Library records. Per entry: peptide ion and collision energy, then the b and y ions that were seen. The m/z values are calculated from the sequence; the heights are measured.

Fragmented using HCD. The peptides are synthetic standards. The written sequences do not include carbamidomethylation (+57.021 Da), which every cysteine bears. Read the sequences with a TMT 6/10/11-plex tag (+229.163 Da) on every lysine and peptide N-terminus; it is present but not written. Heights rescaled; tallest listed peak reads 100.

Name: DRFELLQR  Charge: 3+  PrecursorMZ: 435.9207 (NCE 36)
175.12	93	y1
208.63	3	y3^2+
251.15	45	b2^2+
265.18	1	y4^2+
303.18	34	y2
324.69	6	b3^2+
345.20	22	b1
389.21	100	b4^2+
416.26	62	y3
445.75	50	b5^2+
481.28	29	y7^2+
501.30	2	b2
502.29	30	b6^2+
529.35	45	y4
566.32	16	b7^2+
658.39	16	y5
777.41	5	b4
805.46	13	y6
890.49	6	b5
1003.58	3	b6

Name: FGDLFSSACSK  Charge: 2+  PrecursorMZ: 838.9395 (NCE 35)
376.28	18	y1
377.24	20	b1
434.26	8	b2
463.31	17	y2
549.29	100	b3
623.34	19	y3
662.37	22	b4
694.38	14	y4
781.41	19	y5
809.44	16	b5
868.44	22	y6
896.47	8	b6
983.50	5	b7
1015.51	12	y7
1054.54	5	b8
1128.59	18	y8
1214.57	3	b9
1243.62	1	y9
1300.64	6	y10